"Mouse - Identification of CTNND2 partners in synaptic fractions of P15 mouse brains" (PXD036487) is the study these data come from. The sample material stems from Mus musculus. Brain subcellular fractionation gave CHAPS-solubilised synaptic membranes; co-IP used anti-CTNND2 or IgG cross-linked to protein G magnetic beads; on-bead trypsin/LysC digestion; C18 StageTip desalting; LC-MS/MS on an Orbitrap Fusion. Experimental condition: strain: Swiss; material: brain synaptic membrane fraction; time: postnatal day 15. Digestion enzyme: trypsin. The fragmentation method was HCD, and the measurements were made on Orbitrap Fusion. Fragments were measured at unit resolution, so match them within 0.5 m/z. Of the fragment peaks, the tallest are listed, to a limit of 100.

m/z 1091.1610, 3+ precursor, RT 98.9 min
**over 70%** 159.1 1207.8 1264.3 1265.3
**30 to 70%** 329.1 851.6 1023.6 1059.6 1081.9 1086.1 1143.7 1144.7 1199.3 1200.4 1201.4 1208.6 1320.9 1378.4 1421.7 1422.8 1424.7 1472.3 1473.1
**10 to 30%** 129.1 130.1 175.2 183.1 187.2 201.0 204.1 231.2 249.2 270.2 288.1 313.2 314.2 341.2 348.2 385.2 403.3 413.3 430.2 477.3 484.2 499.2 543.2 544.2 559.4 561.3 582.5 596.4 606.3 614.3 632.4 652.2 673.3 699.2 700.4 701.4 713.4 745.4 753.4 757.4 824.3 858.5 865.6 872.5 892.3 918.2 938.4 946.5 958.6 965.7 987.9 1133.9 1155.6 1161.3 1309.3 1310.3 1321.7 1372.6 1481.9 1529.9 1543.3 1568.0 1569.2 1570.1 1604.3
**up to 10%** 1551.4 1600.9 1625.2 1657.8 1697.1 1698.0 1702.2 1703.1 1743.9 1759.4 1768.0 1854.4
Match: AAWTSDIIQCVD[Dehydrated]NIRCNGLMM[Oxidation]NAFEENSK - low; or AAWTSDIIQCVD[Dehydrated]NIRCNGLM[Oxidation]MNAFEENSK - very low
Ion assignments, assuming the first: 348.2 [y3], 477.3 [y4], 606.3 [y5], 753.4 [y6], 824.3 [y7], 938.4 [y8], 1143.7 [y20 2+], 1207.8 [y21 2+], 1264.3 [y22 2+], 1320.9 [y23 2+], 1378.4 [y24 2+], 1421.7 [y25 2+], 1472.3 [y26 2+], 1600.9 [y28 2+], 329.1 [b3], 430.2 [b4], 632.4 [b6], 745.4 [b7], 858.5 [b8], 129.1 [y1-H2O], 499.2 [b5-H2O], 614.3 [b6-H2O], 1743.9 [a16], 159.1 [immonium W]